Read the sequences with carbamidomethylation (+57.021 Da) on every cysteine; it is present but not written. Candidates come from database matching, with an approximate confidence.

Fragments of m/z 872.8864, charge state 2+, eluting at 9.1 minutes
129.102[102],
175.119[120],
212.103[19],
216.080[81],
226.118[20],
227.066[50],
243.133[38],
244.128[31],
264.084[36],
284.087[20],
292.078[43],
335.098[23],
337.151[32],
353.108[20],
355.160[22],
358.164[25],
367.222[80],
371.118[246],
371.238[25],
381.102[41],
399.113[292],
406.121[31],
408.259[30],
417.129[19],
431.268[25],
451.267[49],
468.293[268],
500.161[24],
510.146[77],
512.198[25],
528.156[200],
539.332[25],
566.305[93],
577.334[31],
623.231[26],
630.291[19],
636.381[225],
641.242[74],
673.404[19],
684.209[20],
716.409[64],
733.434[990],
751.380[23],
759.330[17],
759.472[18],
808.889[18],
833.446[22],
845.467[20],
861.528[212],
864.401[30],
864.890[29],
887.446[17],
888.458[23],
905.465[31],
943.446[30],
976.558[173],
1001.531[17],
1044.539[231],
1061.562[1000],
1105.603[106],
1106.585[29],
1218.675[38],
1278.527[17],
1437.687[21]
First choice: CMNYDPNQRPFFR
How sure: good, 90%
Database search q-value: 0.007; Measured neutral mass: 1743.758 Da
Annotation: y1 175.119 | y4 566.305 | y8 1061.562 | b2 292.078 | b3 406.121 | b5 684.209 | y6-NH3 833.446 | y8-NH3 1044.539 | a2 264.084

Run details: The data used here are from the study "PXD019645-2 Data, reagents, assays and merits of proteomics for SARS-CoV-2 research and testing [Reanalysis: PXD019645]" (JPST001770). Cleavage enzyme: trypsin. The spectra were recorded on Orbitrap Fusion Lumos.